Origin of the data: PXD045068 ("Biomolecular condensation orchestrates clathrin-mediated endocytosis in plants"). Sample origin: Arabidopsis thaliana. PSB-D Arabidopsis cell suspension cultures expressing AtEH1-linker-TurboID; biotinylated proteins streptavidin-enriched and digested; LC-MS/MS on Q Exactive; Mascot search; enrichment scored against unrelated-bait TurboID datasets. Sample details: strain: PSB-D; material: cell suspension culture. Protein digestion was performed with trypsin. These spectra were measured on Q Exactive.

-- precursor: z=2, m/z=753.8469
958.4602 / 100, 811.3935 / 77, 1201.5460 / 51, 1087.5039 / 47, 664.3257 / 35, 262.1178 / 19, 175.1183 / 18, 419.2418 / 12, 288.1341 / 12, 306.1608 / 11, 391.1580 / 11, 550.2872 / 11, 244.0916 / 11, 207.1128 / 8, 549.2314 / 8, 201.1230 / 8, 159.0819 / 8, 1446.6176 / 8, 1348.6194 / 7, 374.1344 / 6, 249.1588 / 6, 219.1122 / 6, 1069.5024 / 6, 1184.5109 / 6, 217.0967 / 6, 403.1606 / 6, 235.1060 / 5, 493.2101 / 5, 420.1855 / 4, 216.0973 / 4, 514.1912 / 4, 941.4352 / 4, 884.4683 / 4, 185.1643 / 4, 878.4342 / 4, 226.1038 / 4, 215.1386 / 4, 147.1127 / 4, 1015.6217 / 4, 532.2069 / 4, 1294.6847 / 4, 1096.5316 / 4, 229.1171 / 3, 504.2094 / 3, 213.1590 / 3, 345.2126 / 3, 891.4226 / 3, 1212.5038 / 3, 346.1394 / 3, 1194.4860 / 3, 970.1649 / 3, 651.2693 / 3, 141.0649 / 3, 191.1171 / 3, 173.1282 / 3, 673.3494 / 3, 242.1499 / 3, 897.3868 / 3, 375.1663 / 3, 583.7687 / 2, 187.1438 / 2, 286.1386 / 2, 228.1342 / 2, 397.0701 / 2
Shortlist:
- ASFNEFFNMLMR (99%)
Formula: C68H99N17O18S2
Monoisotopic mass: 1505.6795 Da
Matched intensity: 77%
Measured neutral mass: 1505.679 Da
Order taken from the database: A1-S2, F3-N4
Assigned peaks: y7 at 958.4602; y6 at 811.3935; b10 at 1201.5460; y8 at 1087.5039; y5 at 664.3257; internal-FN at 262.1178; y1 at 175.1183; y3 at 419.2418; b3-H2O at 288.1341; y2 at 306.1608; internal-FNE at 391.1580; y4 at 550.2872; internal-NE at 244.0916; internal-SF-CO at 207.1128; b5 at 549.2314; y10 at 1348.6194; y8-H2O at 1069.5024; b10-NH3 at 1184.5109; internal-SF-H2O at 217.0967; b4-NH3 at 403.1606; internal-SF at 235.1060; b4 at 420.1855; internal-NE-CO at 216.0973; y7-NH3 at 941.4352; b5-NH3 at 532.2069; b2-H2O at 141.0649